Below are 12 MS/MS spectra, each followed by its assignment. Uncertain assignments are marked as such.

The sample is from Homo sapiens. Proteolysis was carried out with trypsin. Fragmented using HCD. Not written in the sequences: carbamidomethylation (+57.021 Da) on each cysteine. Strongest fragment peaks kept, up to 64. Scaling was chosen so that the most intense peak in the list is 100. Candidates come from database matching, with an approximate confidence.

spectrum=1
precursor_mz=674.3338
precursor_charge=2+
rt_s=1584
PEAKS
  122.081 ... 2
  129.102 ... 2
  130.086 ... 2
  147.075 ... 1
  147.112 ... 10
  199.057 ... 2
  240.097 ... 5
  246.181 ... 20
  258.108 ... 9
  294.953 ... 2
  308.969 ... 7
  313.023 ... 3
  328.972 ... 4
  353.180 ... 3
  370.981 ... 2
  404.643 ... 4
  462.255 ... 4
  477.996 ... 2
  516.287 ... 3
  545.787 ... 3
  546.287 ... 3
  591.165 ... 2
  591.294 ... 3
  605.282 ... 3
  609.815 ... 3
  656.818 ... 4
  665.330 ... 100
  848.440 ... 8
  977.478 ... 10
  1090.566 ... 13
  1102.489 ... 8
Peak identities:
129.102: y1-H2O+
130.086: y1-NH3+
147.112: y1+
240.097: b2-H2O+
246.181: y2+
258.108: b2+
353.180: b3-H2O+
462.255: y4+
545.787: y9++
546.287: y9++ isotope
591.294: y5+
609.815: y10++
665.330: precursor-H2O++
848.440: y7+
977.478: y8+
1090.566: y9+
1102.489: b9+
Top candidate: EQLEEKESEVK
Confidence: firm, 99%
Formula: C56H94N14O24
Precursor mass error: -2.6 ppm

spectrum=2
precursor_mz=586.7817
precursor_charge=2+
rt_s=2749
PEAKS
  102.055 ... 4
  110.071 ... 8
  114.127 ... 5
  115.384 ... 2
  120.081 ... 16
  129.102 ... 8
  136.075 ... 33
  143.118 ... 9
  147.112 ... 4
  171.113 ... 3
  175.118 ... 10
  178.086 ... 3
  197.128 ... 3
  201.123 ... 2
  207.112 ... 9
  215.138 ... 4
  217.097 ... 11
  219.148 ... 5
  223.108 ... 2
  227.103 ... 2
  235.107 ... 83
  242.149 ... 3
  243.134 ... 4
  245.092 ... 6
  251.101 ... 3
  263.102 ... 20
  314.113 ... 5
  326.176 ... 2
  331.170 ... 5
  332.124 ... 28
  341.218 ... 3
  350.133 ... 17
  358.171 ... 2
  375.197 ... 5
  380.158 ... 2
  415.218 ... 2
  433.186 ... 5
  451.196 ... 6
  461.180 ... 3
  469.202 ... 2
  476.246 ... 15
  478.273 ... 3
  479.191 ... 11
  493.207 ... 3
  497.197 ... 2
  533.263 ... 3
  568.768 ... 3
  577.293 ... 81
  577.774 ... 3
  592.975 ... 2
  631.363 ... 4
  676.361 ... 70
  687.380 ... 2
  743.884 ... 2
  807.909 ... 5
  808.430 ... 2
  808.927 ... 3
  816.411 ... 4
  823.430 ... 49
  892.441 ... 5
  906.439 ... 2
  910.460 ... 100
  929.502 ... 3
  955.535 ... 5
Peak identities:
102.055: Imm-E
120.081: Imm-F
136.075: Imm-Y
175.118: y1+
201.123: internal VT
223.108: internal YS-CO
235.107: a2+
245.092: b2-H2O+
251.101: internal YS
263.102: b2+
332.124: b3-H2O+
350.133: b3+
358.171: y3-NH3+
375.197: y3+
476.246: y4+
479.191: b4-H2O+
497.197: b4+
577.293: y5+
577.774: precursor-H2O++
676.361: y6+
823.430: y7+
910.460: y8+
Top candidate: (ac)-GYSFVTTAER
Confidence: firm, 99%
Formula: C52H77N13O18
Precursor mass error: -1.8 ppm

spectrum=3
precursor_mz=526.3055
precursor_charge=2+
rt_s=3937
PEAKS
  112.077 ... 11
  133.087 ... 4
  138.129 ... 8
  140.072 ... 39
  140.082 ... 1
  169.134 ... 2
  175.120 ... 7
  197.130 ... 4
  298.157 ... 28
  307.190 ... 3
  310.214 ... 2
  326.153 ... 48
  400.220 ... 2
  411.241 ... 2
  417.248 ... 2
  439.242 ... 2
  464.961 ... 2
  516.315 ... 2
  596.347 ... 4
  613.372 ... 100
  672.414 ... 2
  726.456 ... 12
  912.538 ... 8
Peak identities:
112.077: a1+
140.072: b1+
169.134: internal PV-CO
175.120: y1+
197.130: internal PV
298.157: a2+
307.190: y5++
310.214: internal IPV
326.153: b2+
400.220: y3-NH3+
411.241: a3+
417.248: y3+
439.242: b3+
516.315: y4+
596.347: y5-NH3+
613.372: y5+
726.456: y6+
912.538: y7+
Top candidate: (ac)-PWIPVLER
Confidence: firm, 99%
Formula: C51H78N12O12
Precursor mass error: +9.7 ppm

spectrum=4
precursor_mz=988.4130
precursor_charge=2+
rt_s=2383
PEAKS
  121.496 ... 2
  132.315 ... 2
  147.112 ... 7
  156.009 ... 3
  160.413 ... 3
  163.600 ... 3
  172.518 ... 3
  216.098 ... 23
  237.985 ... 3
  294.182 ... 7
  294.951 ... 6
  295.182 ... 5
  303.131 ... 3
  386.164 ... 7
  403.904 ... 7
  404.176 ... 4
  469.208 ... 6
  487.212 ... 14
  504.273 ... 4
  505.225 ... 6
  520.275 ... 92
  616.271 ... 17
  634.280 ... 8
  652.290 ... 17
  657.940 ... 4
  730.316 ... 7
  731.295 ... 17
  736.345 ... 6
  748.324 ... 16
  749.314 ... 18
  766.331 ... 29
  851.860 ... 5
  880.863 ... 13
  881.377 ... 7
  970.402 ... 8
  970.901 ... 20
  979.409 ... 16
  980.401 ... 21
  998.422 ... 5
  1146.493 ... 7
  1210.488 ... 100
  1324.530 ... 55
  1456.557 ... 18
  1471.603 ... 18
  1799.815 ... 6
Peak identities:
147.112: y1+
216.098: b2+
294.182: y2+
303.131: b3+
386.164: b4-H2O+
404.176: b4+
487.212: b5-H2O+
505.225: b5+
520.275: y4+
634.280: b6-H2O+
652.290: b6+
736.345: y6+
748.324: b7-H2O+
749.314: b7-NH3+
766.331: b7+
880.863: y15++
979.409: precursor-H2O++
980.401: y8-H2O+
998.422: y8+
1146.493: y10-CH4SO+
1210.488: y10+
1324.530: y11+
1456.557: b13+
1471.603: y12+
Top candidate: SQSTTFNPDDM(ox)SEPEFK
Confidence: firm, 99%
Formula: C83H122N20O34S
Precursor mass error: -2.0 ppm

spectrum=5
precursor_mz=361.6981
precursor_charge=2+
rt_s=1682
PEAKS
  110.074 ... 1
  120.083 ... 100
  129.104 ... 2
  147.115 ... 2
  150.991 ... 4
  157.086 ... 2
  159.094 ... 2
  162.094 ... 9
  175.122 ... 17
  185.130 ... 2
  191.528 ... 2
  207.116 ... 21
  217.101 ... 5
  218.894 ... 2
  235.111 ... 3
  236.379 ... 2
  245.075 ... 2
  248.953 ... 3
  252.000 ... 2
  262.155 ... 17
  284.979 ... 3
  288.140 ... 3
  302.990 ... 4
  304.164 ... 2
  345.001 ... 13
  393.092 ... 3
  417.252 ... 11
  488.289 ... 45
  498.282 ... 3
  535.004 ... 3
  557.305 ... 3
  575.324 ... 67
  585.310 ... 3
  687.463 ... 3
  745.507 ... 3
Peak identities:
120.083: Imm-F
175.122: y1+
185.130: internal AL
207.116: a2+
217.101: b2-H2O+
235.111: b2+
288.140: b3-H2O+
304.164: y2+
417.252: y3+
488.289: y4+
575.324: y5+
Top candidate: FSALER
Confidence: firm, 99%
Formula: C32H51N9O10
Precursor mass error: +8.0 ppm

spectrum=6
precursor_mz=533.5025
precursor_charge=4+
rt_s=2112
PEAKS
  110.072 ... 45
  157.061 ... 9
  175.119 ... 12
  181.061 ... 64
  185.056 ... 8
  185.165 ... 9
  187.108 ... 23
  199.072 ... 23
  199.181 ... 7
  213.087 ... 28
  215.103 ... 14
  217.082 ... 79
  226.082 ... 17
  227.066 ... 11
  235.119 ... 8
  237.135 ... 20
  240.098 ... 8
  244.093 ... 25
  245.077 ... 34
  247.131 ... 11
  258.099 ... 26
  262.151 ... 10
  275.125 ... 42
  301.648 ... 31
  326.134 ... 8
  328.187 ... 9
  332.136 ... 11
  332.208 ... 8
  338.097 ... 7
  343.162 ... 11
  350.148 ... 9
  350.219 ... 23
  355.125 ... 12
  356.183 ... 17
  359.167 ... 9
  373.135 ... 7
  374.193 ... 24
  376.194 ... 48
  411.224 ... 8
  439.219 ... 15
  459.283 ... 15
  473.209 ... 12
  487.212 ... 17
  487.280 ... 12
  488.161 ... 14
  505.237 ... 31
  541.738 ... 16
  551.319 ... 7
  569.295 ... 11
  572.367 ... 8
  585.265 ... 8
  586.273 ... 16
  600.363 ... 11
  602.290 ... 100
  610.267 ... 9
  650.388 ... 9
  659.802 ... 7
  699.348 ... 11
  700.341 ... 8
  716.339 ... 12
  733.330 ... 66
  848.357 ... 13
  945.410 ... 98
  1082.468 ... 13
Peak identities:
110.072: Imm-H
175.119: y1+
187.108: internal DV-CO
213.087: internal PD
215.103: internal DV
217.082: a2+
227.066: b2-H2O+
235.119: internal HP
237.135: internal VH
244.093: internal QD
245.077: b2+
247.131: internal HH-CO
262.151: y2+
275.125: internal HH
301.648: y5++
328.187: internal DVL
343.162: internal QDV
350.148: internal HPD
350.219: internal LVH
355.125: b3-H2O+
359.167: y3-NH3+
373.135: b3+
374.193: internal VHH
376.194: y3+
473.209: y8++
487.280: internal LVHH
488.161: b4+
505.237: y4+
541.738: y9++
585.265: y5-NH3+
602.290: y5+
610.267: y10++
659.802: y11++
716.339: y12++
733.330: y6+
848.357: y7+
945.410: y8+
1082.468: y9+
Top candidate: DEQDVLLVHHPDMPENSR
Confidence: firm, 99%
Formula: C89H139N27O32S
Precursor mass error: +0.4 ppm

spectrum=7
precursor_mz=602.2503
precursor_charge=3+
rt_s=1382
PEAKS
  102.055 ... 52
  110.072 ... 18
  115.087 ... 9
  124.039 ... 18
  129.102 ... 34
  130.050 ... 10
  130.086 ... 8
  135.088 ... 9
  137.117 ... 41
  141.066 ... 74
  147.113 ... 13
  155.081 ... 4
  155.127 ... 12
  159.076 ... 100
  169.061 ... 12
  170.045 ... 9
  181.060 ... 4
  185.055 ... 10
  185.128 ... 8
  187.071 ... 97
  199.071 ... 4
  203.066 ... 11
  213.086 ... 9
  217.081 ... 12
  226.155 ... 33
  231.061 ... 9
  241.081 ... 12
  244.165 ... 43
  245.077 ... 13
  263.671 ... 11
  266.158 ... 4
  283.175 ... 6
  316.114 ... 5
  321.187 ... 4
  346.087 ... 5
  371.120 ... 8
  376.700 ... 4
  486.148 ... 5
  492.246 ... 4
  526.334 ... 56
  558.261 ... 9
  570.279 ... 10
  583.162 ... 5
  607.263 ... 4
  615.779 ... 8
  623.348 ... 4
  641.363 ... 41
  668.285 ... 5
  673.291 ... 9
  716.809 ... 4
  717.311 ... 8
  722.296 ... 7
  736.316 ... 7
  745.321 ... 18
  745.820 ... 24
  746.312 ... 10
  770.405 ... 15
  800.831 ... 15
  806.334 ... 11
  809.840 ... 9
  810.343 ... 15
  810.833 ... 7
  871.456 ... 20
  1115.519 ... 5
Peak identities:
102.055: Imm-E
129.102: y1-H2O+
130.086: y1-NH3+
147.113: y1+
155.081: internal GP
159.076: a2+
169.061: b2-H2O+
185.055: internal SD-H2O
187.071: b2+
203.066: internal SD
217.081: internal DE-CO
226.155: y2-H2O+
231.061: internal DD
244.165: y2+
245.077: internal DE
263.671: y5++
283.175: internal GPK
316.114: b3+
321.187: y6++
346.087: internal DDD
376.700: y7-H2O++
526.334: y5+
558.261: y10++
607.263: y11-NH3++
615.779: y11++
641.363: y6+
673.291: y12++
716.809: y13++
736.316: y14-H2O++
745.321: y14++
745.820: y14++ isotope
770.405: y7+
800.831: y15-H2O++
809.840: y15++
810.343: y15++ isotope
871.456: y8+
1115.519: y10+
Top candidate: GEEGSDDDETEN(deam)GPKPK
Confidence: firm, 99%
Formula: C71H109N19O36
Precursor mass error: +0.4 ppm

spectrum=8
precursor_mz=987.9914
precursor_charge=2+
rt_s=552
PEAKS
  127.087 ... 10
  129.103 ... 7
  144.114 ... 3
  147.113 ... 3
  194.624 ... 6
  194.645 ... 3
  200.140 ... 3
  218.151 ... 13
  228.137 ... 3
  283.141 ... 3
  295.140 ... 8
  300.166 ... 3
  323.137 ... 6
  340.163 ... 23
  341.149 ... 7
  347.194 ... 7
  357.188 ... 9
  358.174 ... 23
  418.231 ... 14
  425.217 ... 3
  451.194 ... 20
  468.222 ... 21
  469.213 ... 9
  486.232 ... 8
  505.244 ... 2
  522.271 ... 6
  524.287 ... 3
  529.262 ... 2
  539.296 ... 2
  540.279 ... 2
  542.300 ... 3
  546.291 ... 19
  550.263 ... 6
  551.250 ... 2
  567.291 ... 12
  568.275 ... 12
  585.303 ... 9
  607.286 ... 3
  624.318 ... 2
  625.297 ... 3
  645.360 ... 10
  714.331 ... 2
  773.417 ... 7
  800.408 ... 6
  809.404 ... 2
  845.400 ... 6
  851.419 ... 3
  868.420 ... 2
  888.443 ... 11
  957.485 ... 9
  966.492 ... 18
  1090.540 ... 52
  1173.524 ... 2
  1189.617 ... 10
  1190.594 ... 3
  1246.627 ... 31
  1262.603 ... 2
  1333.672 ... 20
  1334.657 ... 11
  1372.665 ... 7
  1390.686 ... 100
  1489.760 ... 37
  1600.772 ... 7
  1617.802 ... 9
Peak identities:
129.103: y1-H2O+
147.113: y1+
200.140: y2-H2O+
218.151: y2+
228.137: internal QV
300.166: internal K(carb)Q
340.163: b3-H2O+
341.149: b3-NH3+
347.194: y3+
357.188: internal GK(carb)Q
358.174: b3+
418.231: y4+
468.222: b4-H2O+
486.232: b4+
529.262: y5-NH3+
546.291: y5+
567.291: b5-H2O+
568.275: b5-NH3+
585.303: b5+
624.318: b6-H2O+
625.297: b6-NH3+
645.360: y6+
773.417: y7+
800.408: y16-H2O++
809.404: y16++
868.420: b9-NH3+
888.443: y8+
1090.540: y10+
1189.617: y11+
1246.627: y12+
1333.672: y13+
1372.665: y14-H2O+
1390.686: y14+
1489.760: y15+
1600.772: y16-NH3+
1617.802: y16+
Top candidate: EGK(carb)QVGSGVTTDQVQAEAK
Confidence: fair, 75%
Other contenders: (carb)-EGKQVGSGVTTDQVQAEAK, speculative, 25%
Too few site-determining ions to place the modification firmly.

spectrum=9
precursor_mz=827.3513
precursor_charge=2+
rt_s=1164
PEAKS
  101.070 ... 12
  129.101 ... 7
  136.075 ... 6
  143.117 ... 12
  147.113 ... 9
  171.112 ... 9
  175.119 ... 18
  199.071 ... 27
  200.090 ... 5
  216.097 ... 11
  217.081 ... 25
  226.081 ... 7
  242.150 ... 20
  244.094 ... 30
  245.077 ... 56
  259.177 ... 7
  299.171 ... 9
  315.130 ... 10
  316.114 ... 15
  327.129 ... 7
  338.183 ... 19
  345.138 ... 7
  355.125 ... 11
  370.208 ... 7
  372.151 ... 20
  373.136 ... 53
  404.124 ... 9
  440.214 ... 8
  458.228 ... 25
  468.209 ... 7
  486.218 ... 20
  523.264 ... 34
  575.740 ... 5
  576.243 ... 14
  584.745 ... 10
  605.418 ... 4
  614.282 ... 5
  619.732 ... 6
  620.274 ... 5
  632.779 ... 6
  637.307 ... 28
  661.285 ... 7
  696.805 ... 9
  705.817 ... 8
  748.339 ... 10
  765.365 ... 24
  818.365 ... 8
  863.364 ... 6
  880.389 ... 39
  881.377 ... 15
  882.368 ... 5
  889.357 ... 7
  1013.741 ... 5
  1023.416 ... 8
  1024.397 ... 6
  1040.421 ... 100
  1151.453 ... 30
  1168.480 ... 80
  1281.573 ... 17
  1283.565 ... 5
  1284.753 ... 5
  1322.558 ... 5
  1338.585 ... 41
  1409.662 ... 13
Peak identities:
101.070: Imm-Q
136.075: Imm-Y
143.117: internal GL-CO
171.112: internal GL
175.119: y1+
216.097: internal DQ-CO
217.081: a2+
242.150: internal LQ
244.094: internal DQ
245.077: b2+
299.171: internal GLQ
316.114: b3+
338.183: y2+
345.138: a4+
355.125: b4-H2O+
370.208: internal AGLQ
373.136: b4+
404.124: internal QCD
458.228: a5+
468.209: b5-H2O+
486.218: b5+
523.264: y4+
575.740: y9-H2O++
584.745: y9++
614.282: b6+
620.274: y5-NH3+
632.779: y10-NH3++
637.307: y5+
661.285: y11-NH3++
696.805: y12-NH3++
748.339: y6-NH3+
765.365: y6+
863.364: y7-NH3+
880.389: y7+
1040.421: y8+
1151.453: y9-NH3+
1168.480: y9+
1281.573: y10+
1338.585: y11+
Top candidate: N(deam)EAGLQCDQNGQYR
Confidence: firm, 99%
Formula: C65H100N22O27S
Precursor mass error: +1.9 ppm

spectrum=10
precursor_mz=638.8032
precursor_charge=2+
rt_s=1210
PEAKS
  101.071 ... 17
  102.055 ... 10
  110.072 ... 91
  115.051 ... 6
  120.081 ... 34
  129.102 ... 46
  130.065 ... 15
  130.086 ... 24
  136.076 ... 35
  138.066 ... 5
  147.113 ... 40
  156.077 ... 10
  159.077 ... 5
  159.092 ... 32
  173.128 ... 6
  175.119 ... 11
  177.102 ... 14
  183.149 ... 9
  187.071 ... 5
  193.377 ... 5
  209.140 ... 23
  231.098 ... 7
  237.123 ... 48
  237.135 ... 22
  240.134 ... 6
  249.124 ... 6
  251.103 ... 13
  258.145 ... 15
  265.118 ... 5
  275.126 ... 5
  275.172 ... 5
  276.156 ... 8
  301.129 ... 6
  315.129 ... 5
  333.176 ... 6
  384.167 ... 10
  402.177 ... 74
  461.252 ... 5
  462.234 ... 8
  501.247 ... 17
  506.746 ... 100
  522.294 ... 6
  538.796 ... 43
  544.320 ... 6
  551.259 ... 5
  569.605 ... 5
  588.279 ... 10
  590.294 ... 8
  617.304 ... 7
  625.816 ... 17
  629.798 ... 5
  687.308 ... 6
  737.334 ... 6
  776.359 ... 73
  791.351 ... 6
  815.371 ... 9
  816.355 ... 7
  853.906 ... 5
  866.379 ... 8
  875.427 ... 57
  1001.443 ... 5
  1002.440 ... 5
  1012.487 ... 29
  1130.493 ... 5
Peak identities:
101.071: Imm-Q
102.055: Imm-E
110.072: Imm-H
129.102: y1-H2O+
130.086: y1-NH3+
136.076: Imm-Y
147.113: y1+
159.077: internal GE-CO
159.092: Imm-W
187.071: internal GE
209.140: internal HV-CO
237.123: a2+
237.135: internal HV
258.145: y2-H2O+
265.118: b2+
276.156: y2+
301.129: internal YH
315.129: internal GEQ
384.167: b3-H2O+
402.177: b3+
462.234: y3+
501.247: b4+
506.746: y8++
588.279: y9++
590.294: y4+
629.798: precursor-H2O++
687.308: b6+
776.359: y6+
815.371: b7+
875.427: y7+
1001.443: b8+
1002.440: b8+ isotope
1012.487: y8+
1130.493: b9+
Top candidate: TYHVGEQWQ(deam)K
Confidence: fair, 70%
Other contenders: TYHVGEQ(deam)WQK, speculative, 30%
Too few site-determining ions to place the modification firmly.

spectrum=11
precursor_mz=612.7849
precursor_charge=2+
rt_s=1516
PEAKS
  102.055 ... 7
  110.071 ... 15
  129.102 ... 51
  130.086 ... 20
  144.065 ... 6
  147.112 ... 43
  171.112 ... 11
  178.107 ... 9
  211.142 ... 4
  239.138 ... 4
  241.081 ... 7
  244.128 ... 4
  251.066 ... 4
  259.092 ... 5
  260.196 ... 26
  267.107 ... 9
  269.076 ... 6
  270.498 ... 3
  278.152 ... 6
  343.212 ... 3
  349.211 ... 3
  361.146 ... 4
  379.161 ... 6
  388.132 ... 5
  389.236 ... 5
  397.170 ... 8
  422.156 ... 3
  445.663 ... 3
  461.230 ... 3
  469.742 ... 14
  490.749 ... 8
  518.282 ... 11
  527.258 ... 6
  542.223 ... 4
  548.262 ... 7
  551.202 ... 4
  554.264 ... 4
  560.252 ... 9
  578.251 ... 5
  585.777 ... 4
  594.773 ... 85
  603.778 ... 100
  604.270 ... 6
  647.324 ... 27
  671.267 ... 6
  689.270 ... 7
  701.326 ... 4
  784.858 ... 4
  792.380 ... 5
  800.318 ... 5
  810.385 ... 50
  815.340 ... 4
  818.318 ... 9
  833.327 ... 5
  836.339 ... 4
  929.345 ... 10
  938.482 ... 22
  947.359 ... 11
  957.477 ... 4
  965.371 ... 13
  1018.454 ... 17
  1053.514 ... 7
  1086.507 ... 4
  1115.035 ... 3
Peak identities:
102.055: Imm-E
129.102: y1-H2O+
130.086: y1-NH3+
144.065: a1+
147.112: y1+
244.128: internal DK
259.092: a2+
260.196: y2+
269.076: b2-H2O+
388.132: internal EEE
389.236: y3+
397.170: b3-H2O+
422.156: internal YEE
461.230: y7-NH3++
469.742: y7++
518.282: y4+
527.258: y8++
551.202: internal YEEE
578.251: b4+
603.778: precursor-H2O++
604.270: precursor-NH3++
647.324: y5+
689.270: b5-H2O+
792.380: y6-H2O+
810.385: y6+
818.318: b6-H2O+
836.339: b6+
938.482: y7+
947.359: b7-H2O+
965.371: b7+
1053.514: y8+
Top candidate: (ac)-EDKYEEEIK
Confidence: firm, 99%
Formula: C53H81N11O22
Precursor mass error: -0.4 ppm

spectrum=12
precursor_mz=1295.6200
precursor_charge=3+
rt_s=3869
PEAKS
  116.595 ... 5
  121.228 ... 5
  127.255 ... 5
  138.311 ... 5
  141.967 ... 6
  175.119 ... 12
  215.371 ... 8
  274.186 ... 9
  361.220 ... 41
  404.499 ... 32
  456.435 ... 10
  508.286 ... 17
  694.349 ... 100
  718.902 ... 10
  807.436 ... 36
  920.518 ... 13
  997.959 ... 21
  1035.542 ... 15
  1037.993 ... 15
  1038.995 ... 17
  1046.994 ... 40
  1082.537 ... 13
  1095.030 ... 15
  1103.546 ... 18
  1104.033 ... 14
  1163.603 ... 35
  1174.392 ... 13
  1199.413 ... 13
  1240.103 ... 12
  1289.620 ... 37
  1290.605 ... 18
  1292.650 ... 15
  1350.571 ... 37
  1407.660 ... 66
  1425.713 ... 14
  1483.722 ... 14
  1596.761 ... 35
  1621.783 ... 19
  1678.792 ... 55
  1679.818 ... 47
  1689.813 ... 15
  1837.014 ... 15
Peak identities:
175.119: y1+
274.186: y2+
361.220: y3+
508.286: y4+
694.349: y6+
807.436: y7+
920.518: y8+
1035.542: y9+
1037.993: b20-H2O++
1046.994: b20++
1095.030: b21-NH3++
1103.546: b21++
1163.603: y11+
1289.620: precursor-NH3+++
1292.650: y12+
1407.660: y13+
1621.783: y15+
1678.792: y16+
Top candidate: AFGINTDSLYHELSTAGSEVIGDVDEGADLLGEFSVR isolated at M+1
Confidence: good, 90%
Formula: C169H259N43O62